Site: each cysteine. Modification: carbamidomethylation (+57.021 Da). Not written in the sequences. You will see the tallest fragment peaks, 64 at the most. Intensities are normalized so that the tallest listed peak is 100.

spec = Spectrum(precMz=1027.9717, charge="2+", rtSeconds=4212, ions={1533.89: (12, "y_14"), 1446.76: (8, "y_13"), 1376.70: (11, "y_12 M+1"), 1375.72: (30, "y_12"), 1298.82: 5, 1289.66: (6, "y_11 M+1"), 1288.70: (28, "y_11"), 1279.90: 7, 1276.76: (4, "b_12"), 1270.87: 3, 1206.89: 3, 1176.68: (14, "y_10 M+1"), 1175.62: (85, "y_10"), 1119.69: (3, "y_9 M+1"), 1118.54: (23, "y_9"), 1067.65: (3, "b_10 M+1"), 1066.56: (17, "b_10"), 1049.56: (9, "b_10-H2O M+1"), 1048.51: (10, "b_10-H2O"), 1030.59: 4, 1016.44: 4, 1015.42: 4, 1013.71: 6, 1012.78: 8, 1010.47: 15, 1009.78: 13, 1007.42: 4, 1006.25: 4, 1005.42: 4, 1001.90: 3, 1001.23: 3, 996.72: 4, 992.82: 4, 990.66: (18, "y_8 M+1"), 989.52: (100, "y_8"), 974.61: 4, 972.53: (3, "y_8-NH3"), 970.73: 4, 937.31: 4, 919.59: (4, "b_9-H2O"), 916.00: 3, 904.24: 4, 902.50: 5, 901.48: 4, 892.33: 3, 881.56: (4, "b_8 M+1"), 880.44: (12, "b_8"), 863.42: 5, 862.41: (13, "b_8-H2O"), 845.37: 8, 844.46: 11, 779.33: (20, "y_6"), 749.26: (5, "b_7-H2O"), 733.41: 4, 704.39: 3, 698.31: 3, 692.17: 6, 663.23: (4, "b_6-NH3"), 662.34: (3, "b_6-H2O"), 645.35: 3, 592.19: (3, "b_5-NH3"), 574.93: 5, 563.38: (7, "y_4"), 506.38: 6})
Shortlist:
* FNMESASLGEPLSEWMAR: 99%
Modifications: none
Theoretical neutral mass: 2053.9237 Da
Error: +2.5 ppm
Intensity explained: 72%
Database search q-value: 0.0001
Protein's organism: Trypanosoma brucei
Neutral mass: 2053.929 Da

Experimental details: Material from Trypanosoma brucei brucei TREU927 was analysed. The sample: strain: TREU927; material: affinity-purified mitoribosomal small subunit assembly intermediate. Enzyme: trypsin. The experiment used LTQ Orbitrap Elite as its mass spectrometer. Low-resolution MS/MS; allow 0.5 m/z on fragment masses.